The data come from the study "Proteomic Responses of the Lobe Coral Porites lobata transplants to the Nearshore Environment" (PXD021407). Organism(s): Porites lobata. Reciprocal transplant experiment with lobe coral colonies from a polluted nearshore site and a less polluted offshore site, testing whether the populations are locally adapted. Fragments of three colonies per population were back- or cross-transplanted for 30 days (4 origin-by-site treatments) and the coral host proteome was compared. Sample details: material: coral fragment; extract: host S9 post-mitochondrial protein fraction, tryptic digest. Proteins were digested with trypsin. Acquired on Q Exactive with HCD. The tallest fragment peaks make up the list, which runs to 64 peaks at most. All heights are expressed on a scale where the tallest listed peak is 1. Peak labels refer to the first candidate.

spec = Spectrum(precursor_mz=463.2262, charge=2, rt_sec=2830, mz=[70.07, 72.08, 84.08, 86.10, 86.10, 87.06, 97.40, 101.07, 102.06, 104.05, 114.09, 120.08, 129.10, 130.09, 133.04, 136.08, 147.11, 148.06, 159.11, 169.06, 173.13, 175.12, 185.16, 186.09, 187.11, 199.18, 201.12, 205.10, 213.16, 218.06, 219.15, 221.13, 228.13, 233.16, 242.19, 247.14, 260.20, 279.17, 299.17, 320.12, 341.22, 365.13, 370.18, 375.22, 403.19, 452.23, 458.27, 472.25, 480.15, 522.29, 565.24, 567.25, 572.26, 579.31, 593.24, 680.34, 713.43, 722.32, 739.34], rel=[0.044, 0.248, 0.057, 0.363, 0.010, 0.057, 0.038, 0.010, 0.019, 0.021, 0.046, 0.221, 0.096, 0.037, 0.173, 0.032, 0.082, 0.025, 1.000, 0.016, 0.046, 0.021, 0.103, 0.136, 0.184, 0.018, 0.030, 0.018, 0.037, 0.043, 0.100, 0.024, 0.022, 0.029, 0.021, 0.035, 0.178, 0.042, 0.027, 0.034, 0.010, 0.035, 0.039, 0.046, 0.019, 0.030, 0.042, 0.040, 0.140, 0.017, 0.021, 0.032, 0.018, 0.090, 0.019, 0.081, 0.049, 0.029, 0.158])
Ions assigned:
147.11 y1
260.20 y2
375.22 y3
522.29 y4
579.31 y5
739.34 y6
370.18 y6^2
187.11 b2
129.10 y1-H2O
130.09 y1-NH3
242.19 y2-H2O
722.32 y6-NH3
159.11 a2
205.10 internal GF
218.06 internal C(cam)G
320.12 internal GFD
365.13 internal C(cam)GF
480.15 internal C(cam)GFD
72.08 immonium V
84.08 immonium K-NH3
86.10 immonium L/I
120.08 immonium F
133.04 immonium C(cam)
ID: SVC(cam)GFDLK (firm, 99%)
Mods: carbamidomethylation on C3 | Calculated monoisotopic mass: 924.4375 Da | Matched intensity: 71% | Backbone bonds with an ion: 6 of 7 | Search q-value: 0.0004 | Source protein: Enoyl reductase (ER) domain-containing protein (PLOB_00011468, A0ABN8QZ56)